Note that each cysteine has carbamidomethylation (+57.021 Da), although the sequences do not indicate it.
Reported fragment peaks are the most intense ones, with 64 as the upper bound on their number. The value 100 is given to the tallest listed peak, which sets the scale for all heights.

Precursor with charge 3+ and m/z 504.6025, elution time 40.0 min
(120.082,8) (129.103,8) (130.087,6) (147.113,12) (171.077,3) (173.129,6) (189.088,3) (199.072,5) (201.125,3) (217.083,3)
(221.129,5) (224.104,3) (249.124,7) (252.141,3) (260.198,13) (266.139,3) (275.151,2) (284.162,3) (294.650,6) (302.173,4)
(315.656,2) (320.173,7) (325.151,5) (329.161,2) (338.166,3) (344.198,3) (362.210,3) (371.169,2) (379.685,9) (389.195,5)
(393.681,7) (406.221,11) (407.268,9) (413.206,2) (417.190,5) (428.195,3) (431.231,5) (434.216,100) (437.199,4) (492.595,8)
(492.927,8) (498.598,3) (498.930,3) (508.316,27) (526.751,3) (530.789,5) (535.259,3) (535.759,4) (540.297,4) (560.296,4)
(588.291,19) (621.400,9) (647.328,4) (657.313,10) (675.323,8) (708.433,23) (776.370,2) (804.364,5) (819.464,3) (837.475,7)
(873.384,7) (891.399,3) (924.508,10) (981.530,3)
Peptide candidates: {"RYNPGSESITFLK": "very strong"}
Mods: none; Formula: C68H106N18O21; Error: +5.1 ppm; Protein: Oxysterols receptor LXR-alpha (NR1H3, Q13133)
Labelled peaks:
(120.082,8)(F immonium) (129.103,8)(y1-H2O) (130.087,6)(y1-NH3) (147.113,12)(y1) (171.077,3)(n/a) (173.129,6)(int(SI-CO)) (189.088,3)(int(SE-CO)) (199.072,5)(int(SE-H2O)) (201.125,3)(int(SI)) (217.083,3)(int(SE))
(221.129,5)(int(TF-CO)) (224.104,3)(n/a) (249.124,7)(int(TF)) (252.141,3)(n/a) (260.198,13)(y2) (266.139,3)(b4(2+)) (275.151,2)(n/a) (284.162,3)(int(SIT-H2O)) (294.650,6)(b5(2+)) (302.173,4)(int(SIT))
(315.656,2)(n/a) (320.173,7)(b2) (325.151,5)(n/a) (329.161,2)(b6-H2O(2+)) (338.166,3)(b6(2+)) (344.198,3)(int(ITF-H2O)) (362.210,3)(int(ITF)) (371.169,2)(n/a) (379.685,9)(n/a) (389.195,5)(n/a)
(393.681,7)(b7-H2O(2+)) (406.221,11)(a3) (407.268,9)(y3) (413.206,2)(n/a) (417.190,5)(b3-NH3) (428.195,3)(n/a) (431.231,5)(n/a) (434.216,100)(b3) (437.199,4)(b8-H2O(2+)) (492.595,8)(n/a)
(492.927,8)(n/a) (498.598,3)(parent-H2O(3+)) (498.930,3)(parent-NH3(3+)) (508.316,27)(y4) (526.751,3)(n/a) (530.789,5)(y10-H2O(2+)) (535.259,3)(n/a) (535.759,4)(n/a) (540.297,4)(n/a) (560.296,4)(a5)
(588.291,19)(b5) (621.400,9)(y5) (647.328,4)(a6) (657.313,10)(b6-H2O) (675.323,8)(b6) (708.433,23)(y6) (776.370,2)(a7) (804.364,5)(b7) (819.464,3)(y7-H2O) (837.475,7)(y7)
(873.384,7)(b8-H2O) (891.399,3)(b8) (924.508,10)(y8) (981.530,3)(y9)

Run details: The sample was taken from Homo sapiens. Protease used: trypsin. Fragmented using HCD.